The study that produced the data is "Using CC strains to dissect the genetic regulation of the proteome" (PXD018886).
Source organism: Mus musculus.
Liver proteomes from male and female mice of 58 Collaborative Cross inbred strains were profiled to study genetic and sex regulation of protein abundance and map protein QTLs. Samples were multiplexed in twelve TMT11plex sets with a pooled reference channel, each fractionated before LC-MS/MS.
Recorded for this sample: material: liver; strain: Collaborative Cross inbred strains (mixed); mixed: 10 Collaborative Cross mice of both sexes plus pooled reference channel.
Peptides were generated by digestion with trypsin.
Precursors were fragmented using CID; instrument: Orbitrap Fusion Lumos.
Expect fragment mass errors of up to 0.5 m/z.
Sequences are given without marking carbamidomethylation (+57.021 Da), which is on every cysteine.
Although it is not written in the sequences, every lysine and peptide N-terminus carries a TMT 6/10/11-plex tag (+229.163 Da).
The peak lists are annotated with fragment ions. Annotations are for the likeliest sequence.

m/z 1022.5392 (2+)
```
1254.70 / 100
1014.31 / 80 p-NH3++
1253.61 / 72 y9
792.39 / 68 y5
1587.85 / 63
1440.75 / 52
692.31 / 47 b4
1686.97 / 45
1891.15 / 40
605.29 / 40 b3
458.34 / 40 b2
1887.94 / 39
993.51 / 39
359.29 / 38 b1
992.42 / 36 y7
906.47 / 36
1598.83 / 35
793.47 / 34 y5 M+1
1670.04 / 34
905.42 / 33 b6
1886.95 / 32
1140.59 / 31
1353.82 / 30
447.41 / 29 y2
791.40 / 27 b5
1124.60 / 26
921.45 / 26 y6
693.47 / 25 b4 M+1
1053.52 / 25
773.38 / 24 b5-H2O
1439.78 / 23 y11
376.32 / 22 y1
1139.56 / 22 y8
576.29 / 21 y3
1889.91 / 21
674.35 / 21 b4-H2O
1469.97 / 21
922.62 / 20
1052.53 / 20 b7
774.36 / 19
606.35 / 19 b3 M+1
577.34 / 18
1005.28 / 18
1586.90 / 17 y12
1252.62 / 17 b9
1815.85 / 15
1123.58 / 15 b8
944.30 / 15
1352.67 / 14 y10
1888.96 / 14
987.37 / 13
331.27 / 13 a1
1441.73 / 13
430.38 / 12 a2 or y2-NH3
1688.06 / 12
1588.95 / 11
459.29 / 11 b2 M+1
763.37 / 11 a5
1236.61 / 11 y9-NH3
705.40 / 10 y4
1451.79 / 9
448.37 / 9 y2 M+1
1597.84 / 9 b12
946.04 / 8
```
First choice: EVFSVNFAESEEAK
Conf.: 99%
Close rivals: -
Modified residues: only the fixed ones | Molecular formula: C86[13C]8H144N18[15N]2O30 | Theoretical neutral mass: 2043.0566 Da | Mass error: +3.5 ppm | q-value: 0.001 | Measured neutral mass: 2043.064 Da | Specificity: one end was not made by the enzyme | Order taken from the database: none